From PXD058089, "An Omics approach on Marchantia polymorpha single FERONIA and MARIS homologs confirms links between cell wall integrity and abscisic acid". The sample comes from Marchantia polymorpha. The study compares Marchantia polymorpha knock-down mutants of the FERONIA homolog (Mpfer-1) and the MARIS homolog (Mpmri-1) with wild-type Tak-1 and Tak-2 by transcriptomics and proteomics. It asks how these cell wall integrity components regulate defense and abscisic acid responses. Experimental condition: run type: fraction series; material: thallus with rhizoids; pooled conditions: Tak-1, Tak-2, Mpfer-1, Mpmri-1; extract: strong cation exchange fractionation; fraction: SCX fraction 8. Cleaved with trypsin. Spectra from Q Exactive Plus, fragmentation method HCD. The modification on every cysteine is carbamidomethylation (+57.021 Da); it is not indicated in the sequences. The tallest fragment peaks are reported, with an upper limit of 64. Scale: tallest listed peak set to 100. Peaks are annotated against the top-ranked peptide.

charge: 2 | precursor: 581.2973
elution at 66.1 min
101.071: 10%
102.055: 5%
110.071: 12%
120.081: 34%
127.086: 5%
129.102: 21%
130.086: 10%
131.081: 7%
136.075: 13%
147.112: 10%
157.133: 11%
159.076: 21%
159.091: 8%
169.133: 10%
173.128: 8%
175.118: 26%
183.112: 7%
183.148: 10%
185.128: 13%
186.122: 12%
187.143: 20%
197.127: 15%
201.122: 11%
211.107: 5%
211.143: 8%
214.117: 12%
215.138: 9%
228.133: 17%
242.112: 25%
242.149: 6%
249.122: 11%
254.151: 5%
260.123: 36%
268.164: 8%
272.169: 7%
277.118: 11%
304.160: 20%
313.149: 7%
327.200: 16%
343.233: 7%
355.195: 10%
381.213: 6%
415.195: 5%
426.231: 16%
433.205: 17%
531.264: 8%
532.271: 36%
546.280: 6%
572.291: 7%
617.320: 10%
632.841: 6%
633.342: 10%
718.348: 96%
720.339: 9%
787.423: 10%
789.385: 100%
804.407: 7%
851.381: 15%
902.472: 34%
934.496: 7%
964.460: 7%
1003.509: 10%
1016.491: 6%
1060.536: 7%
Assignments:
y1: 175.118
y2: 304.160
y3: 433.205
y4: 532.271
y5: 718.348
y6: 789.385
y7: 902.472
y8: 1003.509
y9: 1060.536
b2: 159.076
b3: 260.123
y3-H2O: 415.195
b3-H2O: 242.112
b4-H2O: 355.195
b5-H2O: 426.231
a2: 131.081
p-H2O(2+): 572.291
int LA-CO: 157.133
int LA: 185.128
int TL-CO: 187.143
int TL-H2O: 197.127
int TL: 215.138
E immonium: 102.055
W immonium: 159.091
Peptide: TGTLAWVEER
Probability: 99%
Other possibilities: -
Modified residues: none
Elemental formula: C51H80N14O17
Mass error: -2.2 ppm
Intensity explained: 58%
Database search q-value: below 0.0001
Residues whose order the peaks leave open: none